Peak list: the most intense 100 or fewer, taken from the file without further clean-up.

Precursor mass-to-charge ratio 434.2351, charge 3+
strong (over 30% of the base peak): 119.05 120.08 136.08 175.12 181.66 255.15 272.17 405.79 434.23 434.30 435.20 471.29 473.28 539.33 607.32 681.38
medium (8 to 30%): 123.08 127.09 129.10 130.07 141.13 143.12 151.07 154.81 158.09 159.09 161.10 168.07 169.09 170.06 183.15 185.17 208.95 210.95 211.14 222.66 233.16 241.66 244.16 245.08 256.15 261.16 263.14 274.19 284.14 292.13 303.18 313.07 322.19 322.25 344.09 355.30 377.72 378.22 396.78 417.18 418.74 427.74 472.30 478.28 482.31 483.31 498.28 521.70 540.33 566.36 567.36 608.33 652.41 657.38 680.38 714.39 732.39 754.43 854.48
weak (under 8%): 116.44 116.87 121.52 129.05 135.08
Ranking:
- EDYQILGPLPR | 99%
Elemental formula: C59H93N15O18
Calculated monoisotopic mass: 1299.6823 Da
Intensity explained: 19%
Bonds covered: 6 of 10
From protein: Alanine--tRNA ligase (alaS, P9WFW7)
Observed mass: 1299.683 Da
Order taken from the database: E1-D2, Y3-I5, P8-L9
Interpreted peaks:
  136.08 Y immonium
  158.09 y(1)-NH3
  175.12 y(1)
  241.66 y(4)++
  245.08 b(2)
  255.15 y(2)-NH3
  272.17 y(2)
  482.31 y(4)
  539.33 y(5)
  652.41 y(6)

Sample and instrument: The sample is from Mycobacterium tuberculosis H37Rv. The protease used was trypsin. Recorded on Orbitrap Eclipse.